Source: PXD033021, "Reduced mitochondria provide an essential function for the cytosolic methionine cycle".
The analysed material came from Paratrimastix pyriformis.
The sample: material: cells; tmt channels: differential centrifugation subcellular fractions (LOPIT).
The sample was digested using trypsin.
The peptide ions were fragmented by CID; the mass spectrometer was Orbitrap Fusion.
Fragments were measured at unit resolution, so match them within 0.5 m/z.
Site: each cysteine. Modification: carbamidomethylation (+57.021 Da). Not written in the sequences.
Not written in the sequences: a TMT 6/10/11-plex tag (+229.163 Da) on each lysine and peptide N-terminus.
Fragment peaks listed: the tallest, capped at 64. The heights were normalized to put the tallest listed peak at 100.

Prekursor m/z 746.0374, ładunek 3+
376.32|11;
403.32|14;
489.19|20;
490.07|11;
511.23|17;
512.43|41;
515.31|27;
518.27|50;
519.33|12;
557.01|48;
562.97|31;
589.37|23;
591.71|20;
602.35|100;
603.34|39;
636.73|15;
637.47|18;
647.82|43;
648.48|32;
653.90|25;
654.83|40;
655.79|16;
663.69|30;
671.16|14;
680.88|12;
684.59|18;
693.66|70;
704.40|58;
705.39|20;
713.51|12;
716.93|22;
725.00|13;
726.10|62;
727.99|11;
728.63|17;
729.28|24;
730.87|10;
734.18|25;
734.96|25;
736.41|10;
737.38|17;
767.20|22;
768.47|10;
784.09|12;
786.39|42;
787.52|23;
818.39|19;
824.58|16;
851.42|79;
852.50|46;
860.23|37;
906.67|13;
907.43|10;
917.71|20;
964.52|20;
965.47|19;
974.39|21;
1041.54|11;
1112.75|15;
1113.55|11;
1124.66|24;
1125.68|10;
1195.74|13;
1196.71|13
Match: GAMLPSPSAACIFDADLDR [0.99]
Mass error: +1.6 ppm; Cleavages seen: 12 of 18; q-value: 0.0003; Source protein: Divalent Anion:Na+ Symporter (PAPYR_5273, A0ABQ8UK20); Location: 185-203; Species: Paratrimastix pyriformis; Residues the ladder does not order: G1-M3, P5-S6, P7-A9, D18-R19
Fragment matches: 403.32: y_3, 489.19: b_3, 512.43: b_9-H2O^2+, 518.27: y_4, 519.33: y_4 isotope, 557.01: b_10^2+, 562.97: y_9^2+, 589.37: y_5, 602.35: b_4, 603.34: b_4 isotope, 684.59: b_12-H2O^2+, 693.66: b_12^2+, 704.40: y_6, 705.39: y_6 isotope, 726.10: y_13^2+, 767.20: b_13^2+, 768.47: b_6-H2O, 786.39: b_6, 787.52: b_6 isotope, 824.58: b_14^2+, 851.42: y_7, 852.50: y_7 isotope, 860.23: b_15^2+, 917.71: b_16^2+, 964.52: y_8, 974.39: b_17^2+, 1041.54: b_9, 1112.75: b_10, 1113.55: b_10 isotope, 1124.66: y_9, 1125.68: y_9 isotope, 1195.74: y_10